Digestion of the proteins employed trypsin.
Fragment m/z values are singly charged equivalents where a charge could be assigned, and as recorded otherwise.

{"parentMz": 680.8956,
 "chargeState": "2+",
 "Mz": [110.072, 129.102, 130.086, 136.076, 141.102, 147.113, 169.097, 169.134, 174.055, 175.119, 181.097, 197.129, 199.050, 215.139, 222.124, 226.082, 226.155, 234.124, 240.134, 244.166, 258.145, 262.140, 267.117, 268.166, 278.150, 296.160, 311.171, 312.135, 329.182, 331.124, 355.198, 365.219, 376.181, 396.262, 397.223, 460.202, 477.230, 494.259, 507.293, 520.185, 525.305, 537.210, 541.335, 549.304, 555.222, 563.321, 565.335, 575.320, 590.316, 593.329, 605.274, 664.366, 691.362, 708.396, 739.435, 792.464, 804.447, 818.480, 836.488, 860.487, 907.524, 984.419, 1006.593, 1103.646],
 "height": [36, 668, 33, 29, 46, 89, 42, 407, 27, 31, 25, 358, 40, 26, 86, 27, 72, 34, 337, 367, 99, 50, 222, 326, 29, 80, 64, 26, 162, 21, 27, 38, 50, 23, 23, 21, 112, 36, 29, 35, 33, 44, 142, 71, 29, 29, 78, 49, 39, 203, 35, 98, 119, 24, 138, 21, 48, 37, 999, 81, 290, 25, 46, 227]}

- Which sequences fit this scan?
  - EKPVAPPTPTVPK (high)

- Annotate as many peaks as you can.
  [(147.113, "y_1"), (244.166, "y_2"), (541.335, "y_5"), (739.435, "y_7"), (836.488, "y_8"), (907.524, "y_9"), (1006.593, "y_10"), (1103.646, "y_11"), (258.145, "b_2"), (355.198, "b_3"), (525.305, "b_5"), (129.102, "y_1-H2O"), (130.086, "y_1-NH3"), (226.155, "y_2-H2O"), (818.480, "y_8-H2O"), (240.134, "b_2-H2O"), (507.293, "b_5-H2O"), (141.102, "int AP-CO"), (169.097, "int AP"), (169.134, "int PV-CO"), (197.129, "int PV"), (268.166, "int PVA"), (278.150, "int PPT-H2O"), (296.160, "int PPT"), (365.219, "int PVAP"), (396.262, "int KPVA"), (494.259, "int PPTPT"), (563.321, "int PVAPPT"), (593.329, "int PPTPTV")]

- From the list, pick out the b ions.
  b2, b3 and b5.

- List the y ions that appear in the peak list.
  y1, y2, y5, y7, y8, y9, y10 and y11.